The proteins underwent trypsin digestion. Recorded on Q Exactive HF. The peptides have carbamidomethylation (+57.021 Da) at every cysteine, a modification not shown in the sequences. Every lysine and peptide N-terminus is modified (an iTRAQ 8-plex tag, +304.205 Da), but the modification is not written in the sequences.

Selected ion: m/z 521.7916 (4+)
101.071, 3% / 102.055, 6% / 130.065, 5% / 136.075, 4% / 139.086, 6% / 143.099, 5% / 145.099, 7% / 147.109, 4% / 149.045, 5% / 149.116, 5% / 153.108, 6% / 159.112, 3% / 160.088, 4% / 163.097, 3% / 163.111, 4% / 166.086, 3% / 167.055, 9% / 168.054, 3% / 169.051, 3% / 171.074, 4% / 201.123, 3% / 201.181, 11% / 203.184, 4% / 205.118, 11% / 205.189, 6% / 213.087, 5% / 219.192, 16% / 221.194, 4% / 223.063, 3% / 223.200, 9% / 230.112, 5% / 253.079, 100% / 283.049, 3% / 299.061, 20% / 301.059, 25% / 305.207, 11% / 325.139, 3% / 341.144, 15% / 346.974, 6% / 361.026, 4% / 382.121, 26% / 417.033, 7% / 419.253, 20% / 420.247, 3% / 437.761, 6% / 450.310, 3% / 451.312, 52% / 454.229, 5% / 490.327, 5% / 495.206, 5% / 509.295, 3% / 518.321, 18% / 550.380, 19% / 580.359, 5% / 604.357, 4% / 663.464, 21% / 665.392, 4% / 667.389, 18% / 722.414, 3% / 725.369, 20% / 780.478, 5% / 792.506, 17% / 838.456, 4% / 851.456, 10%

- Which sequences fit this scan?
  NVFGEPDQLISEK, 99%

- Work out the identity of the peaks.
  101.07 -> Q immonium, 102.06 -> E immonium, 341.14 -> PDQ internal, 419.25 -> b1, 451.31 -> y1, 454.23 -> PDQL internal, 490.33 -> a2, 518.32 -> b2, 580.36 -> y2, 665.39 -> b3, 667.39 -> y3, 722.41 -> b4, 780.48 -> y4, 851.46 -> b5

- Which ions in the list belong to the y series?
  y1, y2, y3 and y4.

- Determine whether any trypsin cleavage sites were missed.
  The peptide contains none.

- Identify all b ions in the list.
  b1, b2, b3, b4 and b5.